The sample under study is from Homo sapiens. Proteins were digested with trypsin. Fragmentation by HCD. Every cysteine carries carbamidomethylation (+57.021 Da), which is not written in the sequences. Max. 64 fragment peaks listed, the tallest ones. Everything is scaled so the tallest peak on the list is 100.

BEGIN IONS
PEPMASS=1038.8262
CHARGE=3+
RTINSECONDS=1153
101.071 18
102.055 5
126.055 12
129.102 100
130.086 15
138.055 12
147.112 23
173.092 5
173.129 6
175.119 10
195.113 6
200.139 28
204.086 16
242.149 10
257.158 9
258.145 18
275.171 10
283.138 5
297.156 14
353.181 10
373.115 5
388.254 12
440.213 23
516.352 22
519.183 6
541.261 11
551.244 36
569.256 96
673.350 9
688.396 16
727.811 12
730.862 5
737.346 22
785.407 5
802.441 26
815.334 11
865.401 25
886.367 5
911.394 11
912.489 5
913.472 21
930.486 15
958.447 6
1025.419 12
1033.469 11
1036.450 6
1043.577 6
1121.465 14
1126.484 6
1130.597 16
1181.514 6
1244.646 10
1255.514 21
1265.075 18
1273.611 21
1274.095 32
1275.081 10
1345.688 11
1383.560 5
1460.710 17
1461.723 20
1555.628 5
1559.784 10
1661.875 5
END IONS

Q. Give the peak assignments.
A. 147.112: y1 +K, 275.171: y2 +Q, 388.254: y3 +L, 516.352: y4 +K, 688.396: y6 +GD, 802.441: y7 +N, 930.486: y8 +Q, 1043.577: y9 +L, 1130.597: y10 +S, 1244.646: y11 +N, 1345.688: y12 +T, 673.350: y12^2, 1460.710: y13 +D, 730.862: y13^2, 1559.784: y14 +V, 1273.611: y23^2, 440.213: b4, 569.256: b5 +E, 737.346: b7 +PA, 865.401: b8 +Q, 1025.419: b9 +C, 1126.484: b10 +T, 1255.514: b11 +E, 1383.560: b12 +Q, 727.811: b13^2 +A, 1036.450: b19^2, 129.102: y1-H2O, 130.086: y1-NH3, 257.158: y2-H2O, 258.145: y2-NH3, 785.407: y7-NH3, 912.489: y8-H2O, 913.472: y8-NH3, 1265.075: y23-NH3^2, 551.244: b5-H2O, 541.261: a5, 173.092: int AT, 200.139: int AK, 242.149: int LQ, 297.156: int PAQ, 519.183: int QCTE, 101.071: Q immonium, 102.055: E immonium, 1461.723: y13 13C

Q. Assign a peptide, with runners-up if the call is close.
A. [-17.0265]-QEAKEPAQCTEQATVDTNSLQNGDKLQK (99%)